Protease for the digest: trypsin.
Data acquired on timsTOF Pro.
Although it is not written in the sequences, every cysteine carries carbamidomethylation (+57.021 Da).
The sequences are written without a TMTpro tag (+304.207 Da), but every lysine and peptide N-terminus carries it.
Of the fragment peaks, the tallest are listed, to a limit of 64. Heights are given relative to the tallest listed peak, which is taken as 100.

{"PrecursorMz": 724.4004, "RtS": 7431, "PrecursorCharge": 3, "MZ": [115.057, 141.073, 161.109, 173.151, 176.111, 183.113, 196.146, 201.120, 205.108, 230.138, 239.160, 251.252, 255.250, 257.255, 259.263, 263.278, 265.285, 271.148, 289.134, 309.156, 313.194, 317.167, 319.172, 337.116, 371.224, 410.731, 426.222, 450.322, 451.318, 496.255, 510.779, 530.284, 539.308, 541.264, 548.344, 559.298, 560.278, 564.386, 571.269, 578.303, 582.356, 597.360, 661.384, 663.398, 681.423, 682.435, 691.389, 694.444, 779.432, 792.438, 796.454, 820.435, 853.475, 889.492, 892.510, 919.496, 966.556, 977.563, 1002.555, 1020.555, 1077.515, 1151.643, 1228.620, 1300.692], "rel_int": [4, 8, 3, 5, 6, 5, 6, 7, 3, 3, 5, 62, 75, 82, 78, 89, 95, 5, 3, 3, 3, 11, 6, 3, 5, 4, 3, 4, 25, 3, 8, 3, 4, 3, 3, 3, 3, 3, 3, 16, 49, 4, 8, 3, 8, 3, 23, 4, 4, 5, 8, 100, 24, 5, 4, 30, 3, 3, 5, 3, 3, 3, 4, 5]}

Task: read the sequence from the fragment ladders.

Precursor m/z 724.4004 at 3+ works out to 2170.179 Da neutral mass.

Beginning at water plus a proton (19.018), read the y ions from the C-terminus:
y1 451.318: +432.300 = K(+304.21)
y2 582.356: +131.038 = M
y3 681.423: +99.067 = V
y4 796.454: +115.031 = D
y5 853.475: +57.021 = G
y6 966.556: +113.081 = L/I
y8 1151.643: +185.087 = possibly A + N, or G + Q
Delta mass, final y ion to intact peptide (MH+): 1019.54 = a stretch of undetermined residues

b ions in order from the N-terminus, measured from a proton (1.007):
b? 578.303: +577.296 = a stretch of undetermined residues
b? 691.389: +113.086 = L/I
b? 820.435: +129.046 = E
b? 919.496: +99.061 = V
b? 1020.555: +101.059 = T

From these steps alone: {577.296}LEVT{185.087}LGDVMK. Mass does not tell L from I, so L stands for either.

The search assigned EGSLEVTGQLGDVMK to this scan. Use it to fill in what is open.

Gap 577.296 -> [TMTpro]-EGS (577.303)
Gap 185.087 -> GQ (185.080)
Calculated mass 2170.180 Da; observed 2170.179 Da.

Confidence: secure
Interpreted peaks: y1 at 451.318 | y7-NH3++ at 539.308 | b3 at 578.303 | y2 at 582.356 | a4 at 663.398 | y3 at 681.423 | b4 at 691.389 | y4-NH3 at 779.432 | a5 at 792.438 | y4 at 796.454 | b5 at 820.435 | y5 at 853.475 | b6 at 919.496 | y6 at 966.556 | b7-H2O at 1002.555 | b7 at 1020.555 | y8 at 1151.643 | b10-H2O at 1300.692